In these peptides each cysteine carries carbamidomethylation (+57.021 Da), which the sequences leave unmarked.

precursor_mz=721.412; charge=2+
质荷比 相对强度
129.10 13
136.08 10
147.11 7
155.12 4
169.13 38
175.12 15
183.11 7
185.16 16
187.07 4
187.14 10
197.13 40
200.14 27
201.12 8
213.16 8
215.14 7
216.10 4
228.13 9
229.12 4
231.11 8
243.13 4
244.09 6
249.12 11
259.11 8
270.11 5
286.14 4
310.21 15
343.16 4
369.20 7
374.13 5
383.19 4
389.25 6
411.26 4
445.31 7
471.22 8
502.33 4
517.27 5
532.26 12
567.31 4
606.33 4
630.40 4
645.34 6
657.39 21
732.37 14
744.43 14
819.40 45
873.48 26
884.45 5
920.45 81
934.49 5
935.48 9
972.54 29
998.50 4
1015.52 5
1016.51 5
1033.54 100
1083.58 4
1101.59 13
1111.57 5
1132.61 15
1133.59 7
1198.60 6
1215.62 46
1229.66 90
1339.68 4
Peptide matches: {"IVPVLTSSIYGHR": "99%"}
PTMs: none; Calculated monoisotopic mass: 1440.8089 Da; Protein match: Uncharacterized protein (g.6961, A0A1B6GQ76); Precursor neutral mass: 1440.809 Da
Peaks accounted for: Imm-Y 136.08, int(VP-CO) 169.13, y1+ 175.12, int(SI-H2O) 183.11, a2+ 185.16, int(LT-CO) 187.14, int(VP) 197.13, int(SI) 201.12, b2+ 213.16, int(LT) 215.14, b3+ 310.21, y3+ 369.20, int(PVLT) 411.26, y9++ 517.27, y4+ 532.26, y11-H2O++ 606.33, y5+ 645.34, y6+ 732.37, y7+ 819.40, y8+ 920.45, y9-H2O+ 1015.52, y9-NH3+ 1016.51, y9+ 1033.54, y10+ 1132.61, y11+ 1229.66
Likely co-fragmented peptide: NINEVENQILTR (2+, m/z 721.88): b2+ 228.13, y3+ 389.25, b4+ 471.22, y4+ 502.33, y6+ 744.43, y7+ 873.48, y8+ 972.54, y9+ 1101.59, y10+ 1215.62

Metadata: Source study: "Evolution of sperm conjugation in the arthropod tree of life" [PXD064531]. The peptides come from proteins digested with trypsin. Measurements were performed with Orbitrap Fusion Lumos as the instrument.